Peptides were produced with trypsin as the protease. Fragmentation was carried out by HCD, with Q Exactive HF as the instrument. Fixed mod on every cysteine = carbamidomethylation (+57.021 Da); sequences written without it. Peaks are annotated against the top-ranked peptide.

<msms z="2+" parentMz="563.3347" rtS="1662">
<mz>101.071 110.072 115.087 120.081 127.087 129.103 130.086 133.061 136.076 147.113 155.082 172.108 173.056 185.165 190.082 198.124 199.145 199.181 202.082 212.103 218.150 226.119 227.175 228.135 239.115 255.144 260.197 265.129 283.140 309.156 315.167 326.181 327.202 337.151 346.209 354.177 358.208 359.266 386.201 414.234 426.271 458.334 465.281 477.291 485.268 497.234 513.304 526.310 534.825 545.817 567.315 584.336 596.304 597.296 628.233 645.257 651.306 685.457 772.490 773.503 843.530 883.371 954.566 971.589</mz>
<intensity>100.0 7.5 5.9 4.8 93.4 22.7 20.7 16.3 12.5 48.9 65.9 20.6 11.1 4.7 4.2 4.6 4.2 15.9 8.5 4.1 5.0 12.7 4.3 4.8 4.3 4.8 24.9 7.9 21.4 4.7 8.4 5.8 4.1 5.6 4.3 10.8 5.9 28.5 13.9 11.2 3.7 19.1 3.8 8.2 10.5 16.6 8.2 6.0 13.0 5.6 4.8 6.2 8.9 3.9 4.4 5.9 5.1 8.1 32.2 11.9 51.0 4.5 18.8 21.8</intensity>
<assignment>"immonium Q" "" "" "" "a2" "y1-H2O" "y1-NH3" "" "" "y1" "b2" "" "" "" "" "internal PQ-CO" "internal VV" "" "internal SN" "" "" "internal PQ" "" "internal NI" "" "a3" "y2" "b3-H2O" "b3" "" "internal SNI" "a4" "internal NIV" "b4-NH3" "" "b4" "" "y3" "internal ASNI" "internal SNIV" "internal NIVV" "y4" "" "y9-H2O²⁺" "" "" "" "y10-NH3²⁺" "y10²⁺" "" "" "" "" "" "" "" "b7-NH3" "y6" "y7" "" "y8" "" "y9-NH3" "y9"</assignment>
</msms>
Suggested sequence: GPQASNIVVIK, very strong, 99%
Mods: none
Calculated mass: 1124.6554 Da
Precursor error: -0.5 ppm
Share of listed intensity explained: 76%
Bonds covered: 9 of 10
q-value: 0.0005
Precursor neutral mass: 1124.655 Da
Stretches of unproven order: N6-I7